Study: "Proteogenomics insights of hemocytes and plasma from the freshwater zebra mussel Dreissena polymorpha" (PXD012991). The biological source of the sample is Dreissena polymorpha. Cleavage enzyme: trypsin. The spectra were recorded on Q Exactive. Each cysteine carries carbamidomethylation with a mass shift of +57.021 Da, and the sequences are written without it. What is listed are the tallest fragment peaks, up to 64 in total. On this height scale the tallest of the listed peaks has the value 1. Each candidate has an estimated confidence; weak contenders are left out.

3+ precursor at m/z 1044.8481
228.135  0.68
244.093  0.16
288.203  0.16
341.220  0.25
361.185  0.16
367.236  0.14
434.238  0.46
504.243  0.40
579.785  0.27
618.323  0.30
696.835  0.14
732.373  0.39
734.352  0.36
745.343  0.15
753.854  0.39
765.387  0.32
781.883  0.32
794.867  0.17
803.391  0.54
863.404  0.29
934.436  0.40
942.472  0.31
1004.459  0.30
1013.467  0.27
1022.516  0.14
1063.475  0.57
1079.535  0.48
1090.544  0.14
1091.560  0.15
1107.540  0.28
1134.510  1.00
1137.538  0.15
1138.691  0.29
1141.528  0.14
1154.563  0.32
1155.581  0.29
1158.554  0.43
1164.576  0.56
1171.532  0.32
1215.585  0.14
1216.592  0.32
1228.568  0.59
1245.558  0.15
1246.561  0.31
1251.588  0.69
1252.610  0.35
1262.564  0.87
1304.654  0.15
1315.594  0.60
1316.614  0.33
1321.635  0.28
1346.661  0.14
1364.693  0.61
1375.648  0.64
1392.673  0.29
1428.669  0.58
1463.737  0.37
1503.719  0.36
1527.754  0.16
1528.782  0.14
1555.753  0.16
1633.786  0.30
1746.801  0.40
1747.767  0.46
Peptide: CDVDIRK[Carbamyl]DLYANVVLSGGTTM[Oxidation]FSGIADR (outside chance, 30%)
Neutral mass: 3131.522 Da
Peaks accounted for:
- 361.185: y(3)
- 579.785: b(9)^2
- 618.323: y(6)
- 696.835: b(11)^2
- 745.343: b(12)-NH3^2
- 753.854: b(12)^2
- 765.387: y(7)
- 794.867: b(13)-NH3^2
- 803.391: b(13)^2
- 1013.467: y(9)
- 1107.540: y(11)-CH4SO
- 1141.528: b(9)-NH3
- 1158.554: b(9)
- 1171.532: y(11)
- 1228.568: y(12)
- 1315.594: y(13)
- 1321.635: b(10)
- 1364.693: y(14)-CH4SO
- 1375.648: b(11)-NH3
- 1392.673: b(11)
- 1428.669: y(14)
- 1527.754: y(15)